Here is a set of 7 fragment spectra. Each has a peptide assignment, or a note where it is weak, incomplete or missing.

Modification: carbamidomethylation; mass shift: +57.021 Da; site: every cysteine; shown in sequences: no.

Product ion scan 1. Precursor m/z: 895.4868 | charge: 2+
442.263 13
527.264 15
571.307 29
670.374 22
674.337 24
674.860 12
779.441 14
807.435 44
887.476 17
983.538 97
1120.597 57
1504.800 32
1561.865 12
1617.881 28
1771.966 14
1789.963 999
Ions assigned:
527.264  y4
674.337  y5
983.538  y8
1120.597  y9
674.860  y11 2+
1504.800  y13
1617.881  y14
442.263  b5
571.307  b6
670.374  b7
807.435  b8
779.441  a8
1789.963  precursor
Possible identities:
* ATLGVEVHPLVFHTNR | very strong
Bond coverage: 8 of 15

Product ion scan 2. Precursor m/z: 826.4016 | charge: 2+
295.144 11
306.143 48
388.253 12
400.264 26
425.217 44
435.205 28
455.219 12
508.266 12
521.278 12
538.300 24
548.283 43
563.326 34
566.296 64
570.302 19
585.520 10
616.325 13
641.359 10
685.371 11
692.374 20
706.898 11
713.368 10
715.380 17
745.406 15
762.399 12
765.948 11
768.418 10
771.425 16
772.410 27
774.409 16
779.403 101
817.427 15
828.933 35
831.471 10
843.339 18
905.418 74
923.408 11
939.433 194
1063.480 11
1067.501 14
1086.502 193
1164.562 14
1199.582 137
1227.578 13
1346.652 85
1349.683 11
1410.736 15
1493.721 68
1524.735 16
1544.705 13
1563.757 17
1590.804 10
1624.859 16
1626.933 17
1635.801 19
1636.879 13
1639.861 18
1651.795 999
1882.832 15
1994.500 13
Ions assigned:
400.264  y3
563.326  y4
692.374  y5
779.403  y6
939.433  y7
1086.502  y8
1199.582  y9
1346.652  y10
1493.721  y11
306.143  b3
566.296  b5
713.368  b6
435.205  b4-H2O
548.283  b5-H2O
538.300  a5
685.371  a6
1651.795  precursor
Possible identities:
* SAFFLFCSEYRPK | very strong
Bond coverage: 9 of 12

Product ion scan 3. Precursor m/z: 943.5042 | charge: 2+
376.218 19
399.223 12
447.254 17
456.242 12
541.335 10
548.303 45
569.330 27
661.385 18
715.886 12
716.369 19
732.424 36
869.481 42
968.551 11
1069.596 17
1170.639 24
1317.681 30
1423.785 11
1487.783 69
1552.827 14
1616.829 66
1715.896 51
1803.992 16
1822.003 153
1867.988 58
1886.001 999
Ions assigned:
376.218  y3
447.254  y4
548.303  y5
661.385  y6
732.424  y7
869.481  y8
968.551  y9
1069.596  y10
1170.639  y11
1317.681  y12
715.886  y13 2+
1487.783  y14
1616.829  y15
1715.896  y16
399.223  b4
456.242  b5
569.330  b6
716.369  b7
1423.785  y14-CH4SO
1552.827  y15-CH4SO
541.335  a6
1886.001  precursor
Possible identities:
* GIVEGLM[+15.9949]TTVHAITATQK | very strong
Bond coverage: 14 of 17

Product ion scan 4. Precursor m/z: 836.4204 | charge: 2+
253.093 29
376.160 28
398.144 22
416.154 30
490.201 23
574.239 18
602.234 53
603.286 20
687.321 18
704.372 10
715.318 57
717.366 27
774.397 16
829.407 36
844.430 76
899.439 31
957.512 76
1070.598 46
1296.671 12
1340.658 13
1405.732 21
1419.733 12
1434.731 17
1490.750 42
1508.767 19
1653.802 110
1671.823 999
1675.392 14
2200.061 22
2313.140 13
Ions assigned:
376.160  y3
490.201  y4
603.286  y5
844.430  y8
957.512  y9
1070.598  y10
1419.733  y12
253.093  b2
416.154  b3
602.234  b4
715.318  b5
899.439  b7
1296.671  b11
717.366  b12 2+
1490.750  b13
398.144  b3-H2O
574.239  a4
687.321  a5
1671.823  precursor
Possible identities:
* HDYWLLAGIINHGY | very strong
Bond coverage: 11 of 13

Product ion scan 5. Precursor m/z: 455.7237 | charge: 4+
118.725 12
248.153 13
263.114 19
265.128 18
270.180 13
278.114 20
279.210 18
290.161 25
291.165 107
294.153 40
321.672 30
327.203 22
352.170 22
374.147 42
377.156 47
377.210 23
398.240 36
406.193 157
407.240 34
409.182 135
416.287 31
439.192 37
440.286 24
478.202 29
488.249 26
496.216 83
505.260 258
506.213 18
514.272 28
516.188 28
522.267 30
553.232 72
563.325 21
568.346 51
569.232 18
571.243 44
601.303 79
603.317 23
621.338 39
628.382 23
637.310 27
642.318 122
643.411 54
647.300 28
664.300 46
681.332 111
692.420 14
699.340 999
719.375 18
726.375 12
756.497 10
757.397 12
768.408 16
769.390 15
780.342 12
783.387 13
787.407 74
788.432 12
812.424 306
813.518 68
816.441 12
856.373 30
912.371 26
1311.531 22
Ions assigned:
377.210  y3
514.272  y4
601.303  y5
787.407  y7
569.232  b5
769.390  y7-H2O
377.156  b3-H2O
664.300  b6-H2O
406.193  b7-H2O 2+
Possible identities:
* QEHSSIFGFSVSHTTR | strong
Bond coverage: 5 of 15

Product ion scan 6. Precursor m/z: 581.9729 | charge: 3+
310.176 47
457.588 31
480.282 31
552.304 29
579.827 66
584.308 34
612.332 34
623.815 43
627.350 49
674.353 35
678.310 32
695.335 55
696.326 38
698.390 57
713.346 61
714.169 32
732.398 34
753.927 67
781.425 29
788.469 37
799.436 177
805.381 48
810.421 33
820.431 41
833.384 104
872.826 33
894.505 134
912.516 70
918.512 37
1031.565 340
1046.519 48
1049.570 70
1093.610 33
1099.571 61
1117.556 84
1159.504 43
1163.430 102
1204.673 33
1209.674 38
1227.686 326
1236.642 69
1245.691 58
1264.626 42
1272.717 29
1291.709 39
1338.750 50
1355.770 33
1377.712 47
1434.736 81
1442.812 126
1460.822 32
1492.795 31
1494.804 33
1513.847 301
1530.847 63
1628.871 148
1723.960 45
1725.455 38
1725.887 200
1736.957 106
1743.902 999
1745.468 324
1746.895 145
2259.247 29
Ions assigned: -
Possible identities: none found

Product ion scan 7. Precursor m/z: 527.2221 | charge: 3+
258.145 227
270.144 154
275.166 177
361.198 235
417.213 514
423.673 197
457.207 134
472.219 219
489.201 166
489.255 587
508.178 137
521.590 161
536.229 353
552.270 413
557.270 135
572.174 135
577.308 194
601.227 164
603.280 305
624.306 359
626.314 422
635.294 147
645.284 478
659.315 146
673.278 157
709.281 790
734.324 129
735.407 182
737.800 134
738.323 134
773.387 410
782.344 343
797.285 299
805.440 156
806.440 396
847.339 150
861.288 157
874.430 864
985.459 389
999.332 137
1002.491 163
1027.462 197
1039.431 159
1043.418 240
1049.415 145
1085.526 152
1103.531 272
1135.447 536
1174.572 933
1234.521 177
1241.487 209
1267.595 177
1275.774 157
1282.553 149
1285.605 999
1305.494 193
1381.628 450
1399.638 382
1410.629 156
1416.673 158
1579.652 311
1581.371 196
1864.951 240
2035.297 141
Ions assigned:
275.166  y2
709.281  y6
423.673  y7 2+
489.201  y8 2+
1135.447  y10
1234.521  y11
603.280  b6
734.324  b7
1043.418  b10
1305.494  b12
258.145  y2-NH3
645.284  y6-CH4SO
782.344  y7-CH4SO
1241.487  b12-CH4SO
1579.652  precursor
Possible identities:
* DFT[-18.0106]VSAMHGDM[+15.9949]DQK | weak
* D[-18.0106]FTVSAMHGDM[+15.9949]DQK | very weak
The doubt is over which residue is modified.

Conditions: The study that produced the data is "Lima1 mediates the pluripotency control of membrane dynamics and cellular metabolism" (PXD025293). Species: Mus musculus. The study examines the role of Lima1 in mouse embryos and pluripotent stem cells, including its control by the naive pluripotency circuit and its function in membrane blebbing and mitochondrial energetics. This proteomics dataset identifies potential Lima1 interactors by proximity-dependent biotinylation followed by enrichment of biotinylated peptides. Proximity-biotinylated lysates (1 mg) digested with LysC/trypsin; biotinylated peptides enriched with anti-biotin antibody beads; C18 Stage tips; nanoElute C18 90 min gradient; timsTOF Pro positive mode PASEF. Proteolysis was carried out with trypsin. Instrument for these spectra: timsTOF Pro. Fragments with a clear isotope pattern were recalculated as singly charged ions.